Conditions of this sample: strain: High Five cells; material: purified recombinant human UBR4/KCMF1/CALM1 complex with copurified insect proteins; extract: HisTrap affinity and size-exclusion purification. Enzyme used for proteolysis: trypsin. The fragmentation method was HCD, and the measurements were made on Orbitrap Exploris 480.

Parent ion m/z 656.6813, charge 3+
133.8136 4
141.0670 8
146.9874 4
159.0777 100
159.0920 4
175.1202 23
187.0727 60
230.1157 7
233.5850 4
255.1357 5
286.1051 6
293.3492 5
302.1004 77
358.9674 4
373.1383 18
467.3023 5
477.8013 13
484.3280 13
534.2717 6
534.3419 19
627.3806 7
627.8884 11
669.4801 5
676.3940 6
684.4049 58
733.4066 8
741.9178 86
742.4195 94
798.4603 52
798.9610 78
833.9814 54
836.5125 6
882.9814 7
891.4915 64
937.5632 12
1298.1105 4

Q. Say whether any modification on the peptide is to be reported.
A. None to report.

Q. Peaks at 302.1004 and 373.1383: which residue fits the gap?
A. That is a gap of 71.0379, so it matches alanine (A) (residue mass 71.0371).

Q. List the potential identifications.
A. DADALDNWITNRVPLVR
Assignment confidence: 99%

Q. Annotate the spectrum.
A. a(2) (159.0777); imm. W (159.0920); y(1) (175.1202); b(2) (187.0727); b(3) (302.1004); b(4) (373.1383); y(4)-NH3 (467.3023); y(8)++ (477.8013); y(4) (484.3280); y(9)++ (534.3419); y(10)++ (627.3806); y(11)++ (684.4049); y(12)-NH3++ (733.4066); y(12)++ (741.9178); y(12)++ isotope (742.4195); y(13)++ (798.4603); y(13)++ isotope (798.9610); y(14)++ (833.9814); y(7)-NH3 (836.5125); y(15)-NH3++ (882.9814); y(15)++ (891.4915); y(8)-NH3 (937.5632)